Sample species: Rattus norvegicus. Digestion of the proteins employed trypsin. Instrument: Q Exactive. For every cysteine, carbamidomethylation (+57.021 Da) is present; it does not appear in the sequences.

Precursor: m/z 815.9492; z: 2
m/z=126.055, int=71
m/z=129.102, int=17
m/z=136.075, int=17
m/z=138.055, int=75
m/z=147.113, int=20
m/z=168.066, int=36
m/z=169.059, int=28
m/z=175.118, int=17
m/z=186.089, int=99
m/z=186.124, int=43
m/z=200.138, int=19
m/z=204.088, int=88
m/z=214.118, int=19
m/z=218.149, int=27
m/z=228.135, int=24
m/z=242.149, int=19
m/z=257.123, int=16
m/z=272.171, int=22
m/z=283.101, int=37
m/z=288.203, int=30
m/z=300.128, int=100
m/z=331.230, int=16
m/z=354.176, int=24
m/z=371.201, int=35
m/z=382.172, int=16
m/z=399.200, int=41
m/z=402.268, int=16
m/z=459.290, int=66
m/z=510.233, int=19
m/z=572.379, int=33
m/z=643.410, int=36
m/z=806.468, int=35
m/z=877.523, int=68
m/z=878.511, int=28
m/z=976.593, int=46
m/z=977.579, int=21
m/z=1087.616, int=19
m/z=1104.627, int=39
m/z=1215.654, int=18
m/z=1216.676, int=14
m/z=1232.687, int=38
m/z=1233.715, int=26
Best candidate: GQNVQQVAYAIGALAK
Reliability: very strong
Mods: none | Error: -0.0 ppm | Explained intensity: 69% | Cleavages seen: 14 of 15 | Protein: Myosin-7 (Myh7, P02564) | Position in protein: 414-429 | Protein's organism: Rattus norvegicus | Order not fixed by the main ion series: G1-Q2
Fragment matches:
m/z=126.055, int=71, assignment=n/a
m/z=129.102, int=17, assignment=y1-H2O
m/z=136.075, int=17, assignment=Y immonium
m/z=138.055, int=75, assignment=n/a
m/z=147.113, int=20, assignment=y1
m/z=168.066, int=36, assignment=n/a
m/z=169.059, int=28, assignment=b2-NH3
m/z=175.118, int=17, assignment=n/a
m/z=186.089, int=99, assignment=b2
m/z=186.124, int=43, assignment=internal NV-CO
m/z=200.138, int=19, assignment=y2-H2O
m/z=204.088, int=88, assignment=n/a
m/z=214.118, int=19, assignment=internal NV
m/z=218.149, int=27, assignment=y2
m/z=228.135, int=24, assignment=internal VQ
m/z=242.149, int=19, assignment=internal AIG
m/z=257.123, int=16, assignment=internal QQ
m/z=272.171, int=22, assignment=n/a
m/z=283.101, int=37, assignment=b3-NH3
m/z=288.203, int=30, assignment=n/a
m/z=300.128, int=100, assignment=b3
m/z=331.230, int=16, assignment=y3
m/z=354.176, int=24, assignment=n/a
m/z=371.201, int=35, assignment=a4
m/z=382.172, int=16, assignment=b4-NH3
m/z=399.200, int=41, assignment=b4
m/z=402.268, int=16, assignment=y4
m/z=459.290, int=66, assignment=y5
m/z=510.233, int=19, assignment=b5-NH3
m/z=572.379, int=33, assignment=y6
m/z=643.410, int=36, assignment=y7
m/z=806.468, int=35, assignment=y8
m/z=877.523, int=68, assignment=y9
m/z=878.511, int=28, assignment=n/a
m/z=976.593, int=46, assignment=y10
m/z=977.579, int=21, assignment=n/a
m/z=1087.616, int=19, assignment=y11-NH3
m/z=1104.627, int=39, assignment=y11
m/z=1215.654, int=18, assignment=y12-NH3
m/z=1216.676, int=14, assignment=n/a
m/z=1232.687, int=38, assignment=y12
m/z=1233.715, int=26, assignment=n/a